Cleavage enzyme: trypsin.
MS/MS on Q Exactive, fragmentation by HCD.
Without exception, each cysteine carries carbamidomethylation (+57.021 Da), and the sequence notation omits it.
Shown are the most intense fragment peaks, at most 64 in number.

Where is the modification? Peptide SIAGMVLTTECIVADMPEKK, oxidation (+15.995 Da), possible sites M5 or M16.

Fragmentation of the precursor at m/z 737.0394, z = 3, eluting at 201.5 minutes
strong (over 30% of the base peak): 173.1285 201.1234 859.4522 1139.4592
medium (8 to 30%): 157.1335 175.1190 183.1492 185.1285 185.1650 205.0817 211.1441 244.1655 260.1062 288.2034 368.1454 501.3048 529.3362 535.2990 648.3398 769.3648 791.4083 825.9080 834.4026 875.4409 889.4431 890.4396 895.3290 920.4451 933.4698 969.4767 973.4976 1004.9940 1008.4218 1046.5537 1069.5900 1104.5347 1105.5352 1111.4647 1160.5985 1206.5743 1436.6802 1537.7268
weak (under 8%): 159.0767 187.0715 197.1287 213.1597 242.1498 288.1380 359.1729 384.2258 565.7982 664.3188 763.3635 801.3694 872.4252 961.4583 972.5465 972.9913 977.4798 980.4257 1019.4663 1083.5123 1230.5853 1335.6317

The peptide is SIAGMVLTTECIVADM(+15.99)PEKK, with the modification on M16. With the modification on M16 there is a fit to y(14)(2+) at 825.9080, y(7) at 834.4026 and y(8) at 933.4698; with it on M5 there is not.

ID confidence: very strong, 99%
Peak assignments:
mz,ion
157.1335,internal-IA-CO
159.0767,internal-AD-CO
173.1285,a(2)
185.1285,internal-IA
185.1650,internal-VL-CO
187.0715,internal-AD
201.1234,b(2)
213.1597,internal-VL
242.1498,y(4)-H2O(2+)
244.1655,a(3)
260.1062,internal-AGM
288.1380,internal-GMV
359.1729,internal-AGMV
501.3048,y(4)
648.3398,y(5)
763.3635,y(6)
769.3648,y(13)(2+)
825.9080,y(14)(2+)
834.4026,y(7)
875.4409,y(15)(2+)
933.4698,y(8)
969.4767,y(17)(2+)
972.9913,y(18)-CH4SO(2+)
973.4976,y(18)-CH4SO(2+) isotope
1004.9940,y(18)(2+)
1046.5537,y(9)
1206.5743,y(10)
1335.6317,y(11)
1436.6802,y(12)
1537.7268,y(13)